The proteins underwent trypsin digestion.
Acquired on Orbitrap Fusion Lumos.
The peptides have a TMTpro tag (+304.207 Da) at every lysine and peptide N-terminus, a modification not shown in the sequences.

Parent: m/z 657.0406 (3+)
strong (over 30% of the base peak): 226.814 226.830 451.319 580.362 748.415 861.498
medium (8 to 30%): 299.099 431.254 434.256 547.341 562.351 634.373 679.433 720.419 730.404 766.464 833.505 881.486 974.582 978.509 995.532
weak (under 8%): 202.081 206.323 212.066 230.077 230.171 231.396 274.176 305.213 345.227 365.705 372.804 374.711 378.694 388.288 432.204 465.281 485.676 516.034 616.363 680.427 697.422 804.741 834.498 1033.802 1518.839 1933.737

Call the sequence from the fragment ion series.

The precursor at m/z 657.0406 with charge 3+ has a neutral mass of 1968.100 Da.

Start at 19.018 (water plus a proton) and follow the y series from the C-terminus:
y1 451.319: +432.301 = K(+304.21)
y2 580.362: +129.043 = E
y3 679.433: +99.071 = V
y4 766.464: +87.031 = S
y5 881.486: +115.022 = D
y6 995.532: +114.046 = N
Step from the last y ion to MH+: 973.58 = an open gap

b ladder as read from the N-terminus, with a proton (1.007) as the base:
b1 434.256: +433.249 = E with the terminal +304.21
b2 547.341: +113.085 = L/I
b3 634.373: +87.032 = S
b4 748.415: +114.042 = N
b5 861.498: +113.083 = L/I
b6 974.582: +113.084 = L/I

Spectrum assigned to EISNLINDSVEK (calc. 1968.102 Da). Caveat: nothing in these steps tells L from I.

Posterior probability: 99%
Annotation: 202.08 (internal SN), 230.08 (internal ND), 305.21 (intact tag), 434.26 (b1), 451.32 (y1), 547.34 (b2), 562.35 (y2-H2O), 580.36 (y2), 616.36 (b3-H2O), 634.37 (b3), 679.43 (y3), 720.42 (a4), 730.40 (b4-H2O), 748.42 (b4), 766.46 (y4), 833.51 (a5), 861.50 (b5), 881.49 (y5), 974.58 (b6), 978.51 (y6-NH3), 995.53 (y6), 1518.84 (y11-NH3)